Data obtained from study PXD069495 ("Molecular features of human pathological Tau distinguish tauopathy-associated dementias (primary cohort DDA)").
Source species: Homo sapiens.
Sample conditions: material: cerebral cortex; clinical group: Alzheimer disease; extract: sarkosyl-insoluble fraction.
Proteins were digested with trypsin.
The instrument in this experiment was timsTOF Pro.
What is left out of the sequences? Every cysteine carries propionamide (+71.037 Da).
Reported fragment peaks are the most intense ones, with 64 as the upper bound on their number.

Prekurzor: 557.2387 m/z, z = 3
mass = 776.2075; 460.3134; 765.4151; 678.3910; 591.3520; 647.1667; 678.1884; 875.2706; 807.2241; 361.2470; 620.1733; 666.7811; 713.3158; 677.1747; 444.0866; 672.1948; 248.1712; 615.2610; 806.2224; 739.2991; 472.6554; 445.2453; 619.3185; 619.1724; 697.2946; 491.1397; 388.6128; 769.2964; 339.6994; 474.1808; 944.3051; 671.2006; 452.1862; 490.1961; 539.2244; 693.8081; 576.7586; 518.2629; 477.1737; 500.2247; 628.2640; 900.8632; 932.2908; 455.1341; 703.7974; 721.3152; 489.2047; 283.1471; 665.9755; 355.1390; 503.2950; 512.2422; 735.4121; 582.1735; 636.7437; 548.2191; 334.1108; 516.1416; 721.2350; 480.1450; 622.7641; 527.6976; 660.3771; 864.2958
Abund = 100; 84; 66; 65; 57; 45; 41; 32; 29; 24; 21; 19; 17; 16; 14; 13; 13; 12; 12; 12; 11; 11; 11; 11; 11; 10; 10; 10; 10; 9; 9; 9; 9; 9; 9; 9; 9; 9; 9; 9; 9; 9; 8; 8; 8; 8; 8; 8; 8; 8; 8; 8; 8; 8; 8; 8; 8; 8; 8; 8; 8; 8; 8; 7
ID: SFYPEEVSSMVLTK + an iron(III) ion in place of three protons (+52.911 Da) (site open)
ID confidence: 0.90
Precursor neutral mass: 1668.694 Da
Fragment annotation: 361.2470 y3 | 460.3134 y4 | 591.3520 y5 | 678.3910 y6 | 339.6994 y6 2+ | 765.4151 y7 | 677.1747 b5 | 806.2224 b6 | 660.3771 y6-H2O | 628.2640 y11-NH3 2+ | 445.2453 internal MVLT